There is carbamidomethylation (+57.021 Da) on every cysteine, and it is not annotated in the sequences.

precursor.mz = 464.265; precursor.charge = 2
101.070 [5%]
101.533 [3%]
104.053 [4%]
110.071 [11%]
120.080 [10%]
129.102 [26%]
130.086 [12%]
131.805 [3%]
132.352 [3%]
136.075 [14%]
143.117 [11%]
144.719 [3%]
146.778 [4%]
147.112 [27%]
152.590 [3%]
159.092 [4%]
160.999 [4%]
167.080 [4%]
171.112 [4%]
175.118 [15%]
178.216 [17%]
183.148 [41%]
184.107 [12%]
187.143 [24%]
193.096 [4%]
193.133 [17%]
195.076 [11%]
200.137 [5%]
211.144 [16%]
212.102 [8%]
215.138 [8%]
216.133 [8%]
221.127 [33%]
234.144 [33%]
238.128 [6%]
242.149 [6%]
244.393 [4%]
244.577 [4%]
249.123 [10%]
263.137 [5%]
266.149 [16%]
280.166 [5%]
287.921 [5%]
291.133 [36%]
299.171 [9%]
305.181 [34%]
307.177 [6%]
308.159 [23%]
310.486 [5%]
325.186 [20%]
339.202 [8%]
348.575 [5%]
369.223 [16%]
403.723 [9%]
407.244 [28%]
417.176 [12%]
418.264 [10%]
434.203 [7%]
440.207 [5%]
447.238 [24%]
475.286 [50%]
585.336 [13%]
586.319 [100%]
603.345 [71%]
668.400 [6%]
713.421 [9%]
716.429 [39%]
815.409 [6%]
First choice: NPIQGLASK
Estimated probability: 99%
Runners-up: none
PTMs: none; Formula: C40H70N12O13; Theoretical neutral mass: 926.5185 Da; Share of listed intensity explained: 62%; Cleavages seen: 8 of 8; Cleavage: one end was not made by the enzyme; Order taken from the database: none
Fragment assignments:
imm. Q 101.07
y1-H2O 129.10
y1-NH3 130.09
GL-CO internal 143.12
y1 147.11
GL internal 171.11
PI-CO internal 183.15
a2 184.11
b2-NH3 195.08
PI internal 211.14
b2 212.10
y2-H2O 216.13
y2 234.14
IQ internal 242.15
IQG internal 299.17
y3 305.18
b3-H2O 307.18
b3-NH3 308.16
b3 325.19
PIQ internal 339.20
y8++ 407.24
y4 418.26
y5 475.29
y6-H2O 585.34
y6-NH3 586.32
y6 603.35
y7 716.43

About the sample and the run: The biological source of the sample is Homo sapiens. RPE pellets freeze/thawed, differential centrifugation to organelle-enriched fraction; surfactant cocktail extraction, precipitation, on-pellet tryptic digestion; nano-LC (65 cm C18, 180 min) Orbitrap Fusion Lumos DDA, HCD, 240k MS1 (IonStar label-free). Recorded for this sample: material: retinal pigment epithelium, organelle-enriched fraction; clinical group: early AMD (Minnesota Grading System stage 2). The digest was prepared with trypsin. Instrument | Orbitrap Fusion Lumos.